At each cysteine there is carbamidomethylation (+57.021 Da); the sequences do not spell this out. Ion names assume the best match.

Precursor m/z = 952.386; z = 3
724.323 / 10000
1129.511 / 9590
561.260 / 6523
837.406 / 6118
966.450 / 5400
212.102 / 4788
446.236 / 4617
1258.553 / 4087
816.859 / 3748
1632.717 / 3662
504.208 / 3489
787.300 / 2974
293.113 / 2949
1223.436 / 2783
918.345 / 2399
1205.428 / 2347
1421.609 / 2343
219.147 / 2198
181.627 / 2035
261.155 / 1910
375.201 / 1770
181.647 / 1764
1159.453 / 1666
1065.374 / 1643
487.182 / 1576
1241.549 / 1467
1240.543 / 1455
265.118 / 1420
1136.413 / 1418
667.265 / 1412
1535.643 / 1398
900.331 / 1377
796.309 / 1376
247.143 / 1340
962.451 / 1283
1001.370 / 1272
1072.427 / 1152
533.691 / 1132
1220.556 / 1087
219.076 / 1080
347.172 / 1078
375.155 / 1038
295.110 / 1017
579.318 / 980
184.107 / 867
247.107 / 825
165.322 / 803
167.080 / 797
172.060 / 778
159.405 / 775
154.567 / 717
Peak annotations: 261.155 [y2], 375.201 [y3], 446.236 [y4], 561.260 [y5], 724.323 [y6], 837.406 [y7], 966.450 [y8], 1129.511 [y9], 1258.553 [y10], 1421.609 [y11], 1632.717 [y13], 816.859 [y13²⁺], 247.143 [b2], 787.300 [b6], 1065.374 [b8], 1136.413 [b9], 1223.436 [b10], 1240.543 [y10-H2O], 900.331 [b7-H2O], 1001.370 [b8-CH4SO], 1205.428 [b10-H2O], 219.147 [a2], 184.107 [internal PN-CO], 212.102 [internal PN], 265.118 [internal YE-CO], 293.113 [internal YE], 295.110 [internal FM(+15.99)], 504.208 [internal PNYE], 667.265 [internal PNYEY], 796.309 [internal PNYEYE], 1241.549 [y10-H2O M+1]
Rank 1: VFM(+15.99)DYDMM(+15.99)ASPNYEYEIYDANNK
Probability: 75%
Alternatives: VFM(+15.99)DYDM(+15.99)MASPNYEYEIYDANNK [15%]; VFMDYDM(+15.99)M(+15.99)ASPNYEYEIYDANNK [10%]
Positional isomers that this scan does not fully resolve.
Species: Saccharomyces cerevisiae

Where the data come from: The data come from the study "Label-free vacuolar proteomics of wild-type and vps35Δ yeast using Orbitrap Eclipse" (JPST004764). Material from Saccharomyces cerevisiae was analysed. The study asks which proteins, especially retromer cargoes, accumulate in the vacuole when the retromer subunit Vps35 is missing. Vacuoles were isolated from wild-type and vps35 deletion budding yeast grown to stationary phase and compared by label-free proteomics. Recorded for this sample: strain: BY4741; material: isolated vacuoles; genotype: vps35 deletion; time: stationary phase. Proteins were cut into peptides with trypsin. How were the spectra acquired? On Orbitrap Eclipse, using HCD.